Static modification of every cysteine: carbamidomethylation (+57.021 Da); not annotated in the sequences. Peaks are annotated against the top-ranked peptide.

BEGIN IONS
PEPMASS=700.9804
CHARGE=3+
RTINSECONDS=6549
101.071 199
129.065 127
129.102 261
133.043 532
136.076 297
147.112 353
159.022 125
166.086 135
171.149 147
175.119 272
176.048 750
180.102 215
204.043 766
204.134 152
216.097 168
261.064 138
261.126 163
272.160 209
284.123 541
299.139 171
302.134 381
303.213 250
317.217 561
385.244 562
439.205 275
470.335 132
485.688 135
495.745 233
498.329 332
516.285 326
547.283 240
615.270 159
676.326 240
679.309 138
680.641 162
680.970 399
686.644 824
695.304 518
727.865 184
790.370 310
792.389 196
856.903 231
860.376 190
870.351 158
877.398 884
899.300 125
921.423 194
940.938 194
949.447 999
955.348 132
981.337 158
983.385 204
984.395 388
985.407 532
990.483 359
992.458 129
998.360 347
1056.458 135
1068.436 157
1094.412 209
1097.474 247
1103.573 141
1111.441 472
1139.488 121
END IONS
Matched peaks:
* 147.11 = y1 +K
* 303.21 = y2 +R
* 547.28 = y4 +ED
* 676.33 = y5 +E
* 790.37 = y6 +N
* 877.40 = y7 +S
* 439.21 = y7++
* 990.48 = y8 +L
* 495.75 = y8++
* 1103.57 = y9 +L
* 727.87 = y12++ +HDV
* 792.39 = y13++ +E
* 856.90 = y14++ +E
* 949.45 = y16++ +GQ
* 204.04 = b1 +(+43.01)-C
* 261.06 = b2 +G
* 899.30 = b7
* 998.36 = b8 +V
* 1111.44 = b9 +L
* 129.10 = y1-H2O
* 860.38 = y7-NH3
* 940.94 = y16-NH3++
* 981.34 = b8-NH3
* 1094.41 = b9-NH3
* 176.05 = a1
* 695.30 = parent-NH3+++
* 101.07 = Q immonium
* 133.04 = C(cam) immonium
Leading candidate: (+43.01)-CGQEEHDVLLSNEEDRK
Posterior probability: 99%
Not ruled out: nothing close
Modifications: carbamylation on the N-terminus
Precursor error: +0.7 ppm
Explained intensity: 51%
Bonds covered: 14 of 16
From protein: Testin (TES, Q9UGI8)
Residues: 46-62
Neutral mass: 2099.919 Da

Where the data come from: The biological material was derived from Homo sapiens. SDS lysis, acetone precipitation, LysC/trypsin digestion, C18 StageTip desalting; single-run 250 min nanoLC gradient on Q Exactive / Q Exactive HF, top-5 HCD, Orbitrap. The sample: material: primary fallopian tube epithelial cells. Enzyme: trypsin. Fragmented using HCD.